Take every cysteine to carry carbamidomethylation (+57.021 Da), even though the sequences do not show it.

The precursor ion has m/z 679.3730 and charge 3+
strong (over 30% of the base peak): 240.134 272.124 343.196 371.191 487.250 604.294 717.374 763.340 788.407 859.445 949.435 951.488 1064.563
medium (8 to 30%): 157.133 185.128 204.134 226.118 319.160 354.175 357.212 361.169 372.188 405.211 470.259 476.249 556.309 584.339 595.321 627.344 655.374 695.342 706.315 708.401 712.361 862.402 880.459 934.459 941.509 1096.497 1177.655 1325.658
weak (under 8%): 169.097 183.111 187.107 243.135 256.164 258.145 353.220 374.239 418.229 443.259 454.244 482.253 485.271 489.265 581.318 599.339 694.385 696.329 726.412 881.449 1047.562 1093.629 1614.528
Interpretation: VGDVVGANPAAILAALN[Deamidated]KQVD (very likely, 95%)
Elemental formula: C89H150N24O30; Monoisotopic mass: 2035.0950 Da; Error: +1.1 ppm; Backbone bonds with an ion: 13 of 20; From protein: Thioredoxin domain-containing protein (SMACR_04684, A0A8S8ZNI7); Protein positions: 125-145; Precursor neutral mass: 2035.097 Da; Residues whose order the peaks leave open: V1-D3, G6-N8, P9-A10, Q19-D21
Annotated peaks: y3 at 361.169, y4 at 489.265, y5 at 604.294, y6 at 717.374, y7 at 788.407, y8 at 859.445, b3 at 272.124, b4 at 371.191, b5 at 470.259, b8 at 712.361, b10 at 880.459, b11 at 951.488, b12 at 1064.563, b13 at 1177.655, b8-NH3 at 695.342, b11-NH3 at 934.459, b12-NH3 at 1047.562, a4 at 343.196, internal AI-CO at 157.133, internal PA at 169.097, internal AI at 185.128, internal PAA at 240.134, internal VVG at 256.164, internal PAAI at 353.220, internal ANPA at 354.175, internal LN[Deamidated]K at 357.212, internal N[Deamidated]KQ at 372.188, internal LN[Deamidated]KQ at 485.271

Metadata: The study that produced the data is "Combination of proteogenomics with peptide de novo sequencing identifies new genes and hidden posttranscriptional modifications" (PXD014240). Taxonomy: Sordaria macrospora. Experimental condition: strain: R19027 (wild type); genotype: wild type; genome: PRJNA391581; material: mycelium; time: 7 days; medium: BMM liquid medium; method: trypsin digestion, pH 8. Enzyme: trypsin.